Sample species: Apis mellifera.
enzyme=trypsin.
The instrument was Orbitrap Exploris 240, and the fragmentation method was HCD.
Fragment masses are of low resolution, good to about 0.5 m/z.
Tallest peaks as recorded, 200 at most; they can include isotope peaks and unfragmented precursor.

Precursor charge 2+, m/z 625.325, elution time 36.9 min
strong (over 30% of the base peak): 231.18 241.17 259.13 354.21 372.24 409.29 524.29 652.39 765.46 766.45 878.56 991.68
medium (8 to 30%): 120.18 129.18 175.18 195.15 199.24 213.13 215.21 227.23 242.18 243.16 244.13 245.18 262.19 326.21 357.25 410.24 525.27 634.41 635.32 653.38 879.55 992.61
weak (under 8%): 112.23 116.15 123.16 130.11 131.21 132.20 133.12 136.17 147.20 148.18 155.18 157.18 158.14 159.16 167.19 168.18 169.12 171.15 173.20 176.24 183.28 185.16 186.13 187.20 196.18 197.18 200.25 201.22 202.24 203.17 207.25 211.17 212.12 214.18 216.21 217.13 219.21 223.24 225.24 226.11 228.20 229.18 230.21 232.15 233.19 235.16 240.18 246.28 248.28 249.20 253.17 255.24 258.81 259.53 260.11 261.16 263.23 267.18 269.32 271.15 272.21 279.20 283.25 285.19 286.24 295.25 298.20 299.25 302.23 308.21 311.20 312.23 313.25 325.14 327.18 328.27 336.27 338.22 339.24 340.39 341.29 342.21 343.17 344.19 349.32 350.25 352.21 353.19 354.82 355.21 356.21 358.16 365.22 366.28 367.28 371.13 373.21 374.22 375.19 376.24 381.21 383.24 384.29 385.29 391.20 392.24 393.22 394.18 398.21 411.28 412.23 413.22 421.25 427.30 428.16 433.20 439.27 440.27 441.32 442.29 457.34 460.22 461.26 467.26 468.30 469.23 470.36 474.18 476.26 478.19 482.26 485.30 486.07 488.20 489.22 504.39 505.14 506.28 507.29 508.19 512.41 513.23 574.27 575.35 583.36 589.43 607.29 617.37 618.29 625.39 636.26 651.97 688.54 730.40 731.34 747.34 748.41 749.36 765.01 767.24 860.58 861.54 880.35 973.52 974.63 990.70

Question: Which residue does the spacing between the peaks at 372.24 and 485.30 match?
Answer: Measured gap 113.06 versus residue mass 113.08: a match to leucine or isoleucine (L/I).

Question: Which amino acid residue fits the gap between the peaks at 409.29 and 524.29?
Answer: The step is 115.00; aspartate (D) has residue mass 115.03 and matches it.

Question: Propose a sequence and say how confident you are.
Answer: EELLLQDFSR
Match confidence: 99%
Next best: none

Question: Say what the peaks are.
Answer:
175.18,y1
262.19,y2
409.29,y3
524.29,y4
652.39,y5
765.46,y6
878.56,y7
991.68,y8
259.13,b2
372.24,b3
485.30,b4
157.18,y1-18
158.14,y1-17
245.18,y2-17
392.24,y3-17
507.29,y4-17
634.41,y5-18
635.32,y5-17
748.41,y6-17
861.54,y7-17
241.17,b2-18
354.21,b3-18
467.26,b4-18
231.18,a2
344.19,a3
457.34,a4
120.18,imm(F)
373.21,b3 M+1
410.24,y3 M+1
468.30,b4-18 M+1
508.19,y4-17 M+1
525.27,y4 M+1
636.26,y5-17 M+1
653.38,y5 M+1
749.36,y6-17 M+1
766.45,y6 M+1
879.55,y7 M+1
992.61,y8 M+1

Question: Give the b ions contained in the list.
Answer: b2, b3 and b4.

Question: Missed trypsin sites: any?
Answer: No missed cleavages.

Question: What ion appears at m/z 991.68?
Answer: m/z: 991.68 | Ion: y8 | Description: the last 8 residues (LLLQDFSR), charge 1+

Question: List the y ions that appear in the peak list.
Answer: y1, y2, y3, y4, y5, y6, y7 and y8.